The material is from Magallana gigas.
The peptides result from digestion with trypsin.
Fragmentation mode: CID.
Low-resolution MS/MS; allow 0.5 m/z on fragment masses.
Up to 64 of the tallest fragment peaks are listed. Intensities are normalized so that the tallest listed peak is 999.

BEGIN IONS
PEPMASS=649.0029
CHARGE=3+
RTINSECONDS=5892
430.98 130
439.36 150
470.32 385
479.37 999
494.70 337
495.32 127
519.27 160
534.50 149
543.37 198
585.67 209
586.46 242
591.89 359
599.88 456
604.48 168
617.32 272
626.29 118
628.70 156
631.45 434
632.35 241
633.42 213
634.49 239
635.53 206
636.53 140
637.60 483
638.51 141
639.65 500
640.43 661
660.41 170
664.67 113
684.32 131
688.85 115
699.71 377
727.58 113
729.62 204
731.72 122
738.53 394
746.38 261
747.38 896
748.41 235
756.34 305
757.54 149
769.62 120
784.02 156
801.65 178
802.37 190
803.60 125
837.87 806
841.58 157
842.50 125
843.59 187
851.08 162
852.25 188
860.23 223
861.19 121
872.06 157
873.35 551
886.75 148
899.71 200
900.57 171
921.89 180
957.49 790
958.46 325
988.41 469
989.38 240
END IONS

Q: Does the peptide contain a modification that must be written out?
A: No modification to report.

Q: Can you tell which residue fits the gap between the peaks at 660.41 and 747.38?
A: The observed gap, 86.97, agrees with the residue mass of serine (S), 87.03.

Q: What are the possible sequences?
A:
1) IEGGIFENQPISEEGVVK: high

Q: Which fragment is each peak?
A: 479.37 y9 2+, 747.38 y7, 957.49 y9, 988.41 b9, 599.88 b11 2+, 738.53 y13 2+, 470.32 b5, 494.70 b9 2+, 958.46 y9 M+1, 617.32 b6, 746.38 b7, 989.38 b9 M+1, 748.41 y7 M+1, 543.37 b10 2+ or y10 2+, 660.41 y6

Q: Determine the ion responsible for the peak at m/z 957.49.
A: m/z 957.49: y9, the last 9 residues (PISEEGVVK), charge 1+.

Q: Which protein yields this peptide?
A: LIM domain and actin-binding protein 1 (CGI_10012729, K1QT91), residues 712 to 729.

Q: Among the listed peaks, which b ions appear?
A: b5, b6, b7, b9 and b11.